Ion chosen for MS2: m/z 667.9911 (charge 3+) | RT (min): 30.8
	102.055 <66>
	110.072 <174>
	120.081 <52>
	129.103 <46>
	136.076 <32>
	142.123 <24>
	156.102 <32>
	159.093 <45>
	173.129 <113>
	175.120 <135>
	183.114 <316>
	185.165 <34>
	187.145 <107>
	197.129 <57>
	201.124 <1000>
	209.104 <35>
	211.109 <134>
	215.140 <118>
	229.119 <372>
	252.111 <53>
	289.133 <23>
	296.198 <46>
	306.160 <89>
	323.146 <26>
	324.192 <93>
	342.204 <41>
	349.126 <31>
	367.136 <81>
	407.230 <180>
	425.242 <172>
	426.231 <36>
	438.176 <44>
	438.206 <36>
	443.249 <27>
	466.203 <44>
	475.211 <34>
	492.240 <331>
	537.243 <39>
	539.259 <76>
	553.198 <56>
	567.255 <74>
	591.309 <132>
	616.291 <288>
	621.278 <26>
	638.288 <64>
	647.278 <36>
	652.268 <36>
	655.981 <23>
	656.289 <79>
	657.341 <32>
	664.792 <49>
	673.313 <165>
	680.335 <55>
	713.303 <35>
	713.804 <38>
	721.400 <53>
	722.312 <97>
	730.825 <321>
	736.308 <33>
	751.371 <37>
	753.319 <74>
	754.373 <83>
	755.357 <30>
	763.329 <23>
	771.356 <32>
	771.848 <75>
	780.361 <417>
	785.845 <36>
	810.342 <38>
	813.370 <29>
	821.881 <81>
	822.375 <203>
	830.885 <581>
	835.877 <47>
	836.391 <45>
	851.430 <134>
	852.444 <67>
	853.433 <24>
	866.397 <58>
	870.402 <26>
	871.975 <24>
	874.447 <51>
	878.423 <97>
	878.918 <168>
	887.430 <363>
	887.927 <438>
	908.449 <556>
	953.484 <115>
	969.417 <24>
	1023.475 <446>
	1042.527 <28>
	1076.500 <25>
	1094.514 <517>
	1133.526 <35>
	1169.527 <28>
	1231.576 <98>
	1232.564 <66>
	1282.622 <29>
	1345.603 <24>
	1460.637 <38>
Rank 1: EVLTVDNHADGPYVWMR, 99%
Modifications: none | Formula: C89H132N24O27S | Matched intensity: 77% | Bonds covered: 15 of 16 | Protein: Pre-heme d1 synthase (DVU_0857, Q72DS2) | Position in protein: 255-271 | Species: Nitratidesulfovibrio vulgaris | Precursor neutral mass: 2000.951 Da
Peaks accounted for: a1 (102.055), immonium H (110.072), immonium Y (136.076), immonium W (159.093), y1 (175.120), int LT-CO (187.145), int LT-H2O (197.129), a2 (201.124), int HA (209.104), b2-H2O (211.109), int LT (215.140), b2 (229.119), int NH (252.111), y2-NH3 (289.133), y2 (306.160), int NHA (323.146), b3-H2O (324.192), b3 (342.204), int DNH (367.136), b4-H2O (425.242), int DNHA (438.176), b4 (443.249), int VDNH (466.203), y3-NH3 (475.211), y3 (492.240), y4 (591.309), y10²⁺ (616.291), b6 (657.341), y11-NH3²⁺ (664.792), y11²⁺ (673.313), y12-NH3²⁺ (722.312), y12²⁺ (730.825), y5 (754.373), y13-H2O²⁺ (771.356), y13-NH3²⁺ (771.848), y13²⁺ (780.361), y14-H2O²⁺ (821.881), y14-NH3²⁺ (822.375), y14²⁺ (830.885), y6 (851.430), y15-H2O²⁺ (878.423), y15-NH3²⁺ (878.918), y15²⁺ (887.430), y15²⁺ iso1 (887.927), b8 (908.449), y8 (1023.475), b10-H2O (1076.500), b10 (1094.514), b11-H2O (1133.526), y10 (1231.576), y11 (1345.603), y12 (1460.637)

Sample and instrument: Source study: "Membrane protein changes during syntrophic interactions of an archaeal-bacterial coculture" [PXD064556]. The study's record names Nitratidesulfovibrio vulgaris str. Hildenborough and Methanococcus maripaludis S2. Conditions of this sample: material: whole cells; medium: CCMA medium, anaerobic, 37 °C; time: stationary phase. The protease used was trypsin. These are HCD spectra acquired on Orbitrap Exploris 480.